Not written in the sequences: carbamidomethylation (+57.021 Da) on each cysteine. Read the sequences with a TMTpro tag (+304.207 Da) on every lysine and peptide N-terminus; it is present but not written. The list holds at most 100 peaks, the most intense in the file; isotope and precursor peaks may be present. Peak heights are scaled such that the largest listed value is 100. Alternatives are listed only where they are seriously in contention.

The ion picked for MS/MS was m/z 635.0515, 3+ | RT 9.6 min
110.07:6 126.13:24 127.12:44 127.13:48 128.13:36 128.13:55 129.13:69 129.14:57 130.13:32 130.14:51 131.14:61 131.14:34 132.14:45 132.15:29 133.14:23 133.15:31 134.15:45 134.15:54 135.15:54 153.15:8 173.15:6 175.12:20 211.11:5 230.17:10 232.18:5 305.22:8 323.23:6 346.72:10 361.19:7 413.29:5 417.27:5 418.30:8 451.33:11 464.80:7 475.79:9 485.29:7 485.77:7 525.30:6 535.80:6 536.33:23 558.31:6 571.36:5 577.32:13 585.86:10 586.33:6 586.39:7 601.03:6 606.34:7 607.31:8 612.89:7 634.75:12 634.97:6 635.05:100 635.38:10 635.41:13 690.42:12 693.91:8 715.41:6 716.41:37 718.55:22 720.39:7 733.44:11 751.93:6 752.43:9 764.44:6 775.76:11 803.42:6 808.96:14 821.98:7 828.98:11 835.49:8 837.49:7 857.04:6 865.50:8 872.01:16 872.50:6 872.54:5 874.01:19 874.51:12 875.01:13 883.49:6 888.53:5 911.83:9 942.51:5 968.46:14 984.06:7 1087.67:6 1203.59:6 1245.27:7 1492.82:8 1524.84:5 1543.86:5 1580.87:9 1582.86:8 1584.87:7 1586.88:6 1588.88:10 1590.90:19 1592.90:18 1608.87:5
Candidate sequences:
1. GYKNVFNALIR	98%
Chemical formula: C76[13C]14H145N19[15N]4O21; Monoisotopic mass: 1902.1336 Da; Precursor mass error: -0.5 ppm; Matched intensity: 63%; Protein: Mitochondrial 2-oxoglutarate/malate carrier protein (SLC25A11, Q02978); Observed mass: 1902.133 Da
Ion assignments: 175.12 -> y1 | 733.44 -> y6 | 525.30 -> b2 | 536.33 -> b4^2 | 585.86 -> b5^2 | 716.41 -> b7^2 | 751.93 -> b8^2 | 635.05 -> p^3 | 305.22 -> tag ion | 126.13 -> reporter ion | 127.12 -> reporter ion | 127.13 -> reporter ion | 128.13 -> reporter ion | 128.13 -> reporter ion | 129.13 -> reporter ion | 129.14 -> reporter ion | 130.13 -> reporter ion | 130.14 -> reporter ion | 131.14 -> reporter ion | 131.14 -> reporter ion | 132.14 -> reporter ion | 132.15 -> reporter ion | 133.14 -> reporter ion | 133.15 -> reporter ion | 134.15 -> reporter ion | 134.15 -> reporter ion | 135.15 -> reporter ion | 635.38 -> p^3 iso1 | 752.43 -> b8^2 iso1

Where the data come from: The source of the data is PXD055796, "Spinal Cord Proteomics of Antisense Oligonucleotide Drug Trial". Organism(s): Homo sapiens. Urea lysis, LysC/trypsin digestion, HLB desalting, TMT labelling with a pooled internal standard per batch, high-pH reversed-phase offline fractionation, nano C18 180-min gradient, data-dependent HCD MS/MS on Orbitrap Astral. Recorded for this sample: run type: fraction series; material: spinal cord tissue; extract: high-pH reversed-phase peptide fraction; fraction: 49. Protein cleavage by trypsin. Spectra from Orbitrap Astral, fragmentation method HCD.